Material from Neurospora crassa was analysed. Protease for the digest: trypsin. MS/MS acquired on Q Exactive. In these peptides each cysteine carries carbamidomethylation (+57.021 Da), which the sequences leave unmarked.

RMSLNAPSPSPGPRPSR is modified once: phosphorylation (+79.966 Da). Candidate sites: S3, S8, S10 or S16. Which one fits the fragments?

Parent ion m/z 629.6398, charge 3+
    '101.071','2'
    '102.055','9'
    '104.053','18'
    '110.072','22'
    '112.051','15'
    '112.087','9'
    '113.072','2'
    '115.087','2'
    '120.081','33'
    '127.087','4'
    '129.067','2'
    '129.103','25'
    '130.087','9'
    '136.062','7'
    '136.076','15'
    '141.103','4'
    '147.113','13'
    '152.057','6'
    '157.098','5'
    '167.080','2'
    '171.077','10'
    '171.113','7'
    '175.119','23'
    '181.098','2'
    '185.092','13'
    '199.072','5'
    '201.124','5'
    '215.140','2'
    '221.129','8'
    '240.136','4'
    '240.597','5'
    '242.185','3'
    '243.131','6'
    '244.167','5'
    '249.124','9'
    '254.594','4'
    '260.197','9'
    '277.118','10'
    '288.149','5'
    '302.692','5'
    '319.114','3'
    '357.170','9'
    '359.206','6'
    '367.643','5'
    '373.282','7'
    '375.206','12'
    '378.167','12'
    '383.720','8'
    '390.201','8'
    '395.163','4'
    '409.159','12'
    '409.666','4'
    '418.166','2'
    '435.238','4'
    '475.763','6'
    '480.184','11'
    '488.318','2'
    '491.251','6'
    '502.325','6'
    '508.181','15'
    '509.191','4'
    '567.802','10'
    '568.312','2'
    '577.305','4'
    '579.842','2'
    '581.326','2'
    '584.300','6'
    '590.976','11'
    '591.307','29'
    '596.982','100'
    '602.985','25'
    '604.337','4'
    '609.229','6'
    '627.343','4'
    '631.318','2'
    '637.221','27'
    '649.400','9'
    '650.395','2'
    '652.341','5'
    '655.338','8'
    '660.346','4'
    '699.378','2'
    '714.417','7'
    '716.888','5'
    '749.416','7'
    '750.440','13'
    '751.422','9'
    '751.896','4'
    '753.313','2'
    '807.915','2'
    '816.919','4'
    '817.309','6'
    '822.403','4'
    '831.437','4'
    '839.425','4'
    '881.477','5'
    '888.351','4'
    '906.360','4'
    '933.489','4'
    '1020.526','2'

The fragment evidence, y(11)^2+ at 567.802, y(13)^2+ at 660.346 and y(14)^2+ at 716.888, agrees with S3 but not with S8. y(9)^2+ at 475.763, y(11)^2+ at 567.802 and y(14)^2+ at 716.888 can be matched with the modification on S3, but not with it on S10. The signal assigned to y(3) at 359.206, y(7)^2+ at 383.720 and y(11)^2+ at 567.802 is compatible with S3 and not with S16. The site is S3: RMS(+79.97)LNAPSPSPGPRPSR.

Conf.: confident
Ion assignments: 596.982 -> precursor-H3PO4^3+, 175.119 -> y(1), 104.053 -> immonium M, 375.206 -> y(7)-NH3^2+, 567.802 -> y(11)^2+, 357.170 -> b(3)-H3PO4, 112.087 -> immonium R-NH3, 655.338 -> b(6)-H3PO4, 383.720 -> y(7)^2+, 584.300 -> b(5)-H3PO4, 359.206 -> y(3), 475.763 -> y(9)^2+, 288.149 -> b(2), 716.888 -> y(14)^2+, 933.489 -> y(9)-NH3, 839.425 -> b(8)-H3PO4, 816.919 -> y(16)-H3PO4^2+, 660.346 -> y(13)^2+, 753.313 -> b(6), 807.915 -> b(16)-H3PO4^2+, 1020.526 -> y(10)-NH3